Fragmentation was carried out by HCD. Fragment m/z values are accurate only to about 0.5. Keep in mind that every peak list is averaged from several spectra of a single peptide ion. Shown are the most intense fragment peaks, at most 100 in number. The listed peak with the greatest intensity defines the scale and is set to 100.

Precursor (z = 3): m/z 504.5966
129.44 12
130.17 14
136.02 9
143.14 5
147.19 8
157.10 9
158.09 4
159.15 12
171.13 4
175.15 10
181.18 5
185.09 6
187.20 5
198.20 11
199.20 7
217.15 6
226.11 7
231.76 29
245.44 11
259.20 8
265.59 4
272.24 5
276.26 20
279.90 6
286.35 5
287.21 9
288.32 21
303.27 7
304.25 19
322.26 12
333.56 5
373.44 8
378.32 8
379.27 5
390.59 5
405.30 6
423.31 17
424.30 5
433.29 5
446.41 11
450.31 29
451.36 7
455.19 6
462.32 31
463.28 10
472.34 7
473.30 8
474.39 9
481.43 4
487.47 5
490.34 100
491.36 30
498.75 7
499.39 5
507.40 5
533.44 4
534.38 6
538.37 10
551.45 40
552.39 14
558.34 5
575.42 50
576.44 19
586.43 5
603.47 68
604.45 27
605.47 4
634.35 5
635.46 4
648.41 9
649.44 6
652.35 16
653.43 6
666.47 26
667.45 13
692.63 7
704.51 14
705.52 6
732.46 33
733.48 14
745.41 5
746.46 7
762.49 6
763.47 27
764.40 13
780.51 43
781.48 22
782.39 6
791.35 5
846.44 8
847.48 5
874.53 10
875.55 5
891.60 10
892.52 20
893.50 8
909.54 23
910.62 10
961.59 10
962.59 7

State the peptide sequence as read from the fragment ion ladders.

The precursor sits at m/z 504.5966 with charge 3+, so the neutral mass is 1510.768 Da.

Start at 19.018 (water plus a proton) and follow the y series from the C-terminus:
y1 147.19: +128.17 = K/Q
y2 303.27: +156.08 = R
y3 450.31: +147.04 = F
y4 551.45: +101.14 = T
y5 666.47: +115.02 = D
y6 780.51: +114.04 = N
y7 909.54: +129.03 = E
Beyond the last y ion, up to the whole peptide (MH+): 602.24 = an unresolved gap

With a proton (1.007) as the starting point, the b ladder from the N-terminus reads:
b2 304.25: +303.24 = a gap that could be F + R, or M(+15.99) + R
b3 490.34: +186.09 = W
b4 603.47: +113.13 = L/I
b5 732.46: +128.99 = E
b6 846.44: +113.98 = N
b7 961.59: +115.15 = D

So far the sequence reads {303.24}WLENDTFR(K/Q), with masses in place of the unread parts. Leu and Ile weigh the same, so both are written L.

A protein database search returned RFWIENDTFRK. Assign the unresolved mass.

The gap of 303.24 is RF, calculated 303.170.
The whole peptide comes to 1510.768 Da, against 1510.768 measured.

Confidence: almost certain
Ion assignments:
  130.17 y(1)-NH3
  147.19 y(1)
  159.15 W immonium
  276.26 a(2) or y(4)(2+)
  287.21 b(2)-NH3
  303.27 y(2)
  304.25 b(2)
  450.31 y(3)
  451.36 y(3) isotope
  462.32 a(3)
  473.30 b(3)-NH3
  481.43 b(7)(2+)
  490.34 b(3)
  491.36 b(3) isotope
  533.44 y(4)-H2O
  534.38 y(4)-NH3
  551.45 y(4)
  552.39 y(4) isotope
  575.42 a(4)
  586.43 b(4)-NH3
  603.47 b(4)
  604.45 b(4) isotope
  648.41 y(5)-H2O
  666.47 y(5)
  667.45 y(5) isotope
  732.46 b(5)
  733.48 b(5) isotope
  762.49 y(6)-H2O
  763.47 y(6)-NH3
  764.40 y(6)-NH3 isotope
  780.51 y(6)
  781.48 y(6) isotope
  846.44 b(6)
  847.48 b(6) isotope
  892.52 y(7)-NH3
  893.50 y(7)-NH3 isotope
  909.54 y(7)
  910.62 y(7) isotope
  961.59 b(7)
  962.59 b(7) isotope